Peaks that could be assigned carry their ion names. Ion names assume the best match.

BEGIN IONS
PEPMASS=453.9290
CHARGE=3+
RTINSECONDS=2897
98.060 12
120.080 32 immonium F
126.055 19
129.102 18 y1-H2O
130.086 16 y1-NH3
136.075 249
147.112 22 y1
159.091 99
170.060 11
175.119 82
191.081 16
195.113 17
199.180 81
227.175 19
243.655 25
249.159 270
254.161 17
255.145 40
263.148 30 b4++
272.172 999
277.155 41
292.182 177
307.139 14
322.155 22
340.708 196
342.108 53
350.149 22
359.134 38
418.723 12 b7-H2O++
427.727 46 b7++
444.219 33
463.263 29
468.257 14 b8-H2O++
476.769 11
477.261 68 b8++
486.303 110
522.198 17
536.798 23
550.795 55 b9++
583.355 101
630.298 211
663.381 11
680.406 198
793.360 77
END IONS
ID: RRPDVETVFLK
Reliability: 0.90
Runners-up: nothing close
PTMs: none
Formula: C61H102N18O17
Share of listed intensity explained: 9%
Cleavages seen: 5 of 10
Protein: Protein PLASTID TRANSCRIPTIONALLY ACTIVE 12, chloroplastic (PTAC12, F4IHY7)
Protein's organism: Arabidopsis thaliana
Measured neutral mass: 1358.765 Da
Order taken from the database: R1-D4, V5-T7

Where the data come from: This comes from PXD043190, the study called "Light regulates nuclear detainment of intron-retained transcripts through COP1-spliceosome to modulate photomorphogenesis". The sample was prepared from Arabidopsis thaliana. Conditions of this sample: genotype: DCS3 overexpression (HA tag); treatment: immunoprecipitation bait DCS3 (HA tag). The peptides result from digestion with trypsin. Instrument: Orbitrap Fusion (fragmentation by HCD).